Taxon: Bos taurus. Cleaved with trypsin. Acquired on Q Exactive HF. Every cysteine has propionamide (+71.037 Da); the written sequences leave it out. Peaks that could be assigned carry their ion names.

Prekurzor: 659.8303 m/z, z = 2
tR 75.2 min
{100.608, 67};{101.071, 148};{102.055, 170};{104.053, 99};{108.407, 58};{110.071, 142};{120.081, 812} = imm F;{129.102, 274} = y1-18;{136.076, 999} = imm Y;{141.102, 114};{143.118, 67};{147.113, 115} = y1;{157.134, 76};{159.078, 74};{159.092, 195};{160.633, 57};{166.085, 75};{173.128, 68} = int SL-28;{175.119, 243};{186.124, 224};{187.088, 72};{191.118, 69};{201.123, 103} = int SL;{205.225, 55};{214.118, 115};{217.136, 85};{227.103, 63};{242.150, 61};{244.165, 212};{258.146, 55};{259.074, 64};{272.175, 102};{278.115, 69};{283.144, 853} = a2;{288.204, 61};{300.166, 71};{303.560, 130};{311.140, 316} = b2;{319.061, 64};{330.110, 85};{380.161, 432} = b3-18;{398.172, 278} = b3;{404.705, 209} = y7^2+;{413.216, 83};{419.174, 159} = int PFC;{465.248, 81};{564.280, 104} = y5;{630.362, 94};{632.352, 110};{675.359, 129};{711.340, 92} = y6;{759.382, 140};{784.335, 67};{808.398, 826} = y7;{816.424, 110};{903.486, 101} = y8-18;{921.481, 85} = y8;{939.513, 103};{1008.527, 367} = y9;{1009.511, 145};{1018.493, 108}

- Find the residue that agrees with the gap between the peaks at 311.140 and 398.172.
  The step is 87.032; serine (S) has residue mass 87.032 and matches it.

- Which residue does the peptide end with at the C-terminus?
  Lysine (K)

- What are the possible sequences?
  YFSLPFCVGSK
Confidence: near certain, 99%
Also possible: none close

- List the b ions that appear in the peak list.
  b2 and b3.

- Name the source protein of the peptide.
  Transmembrane 9 superfamily member (TM9SF3, E1BMF1), residues 58 to 68.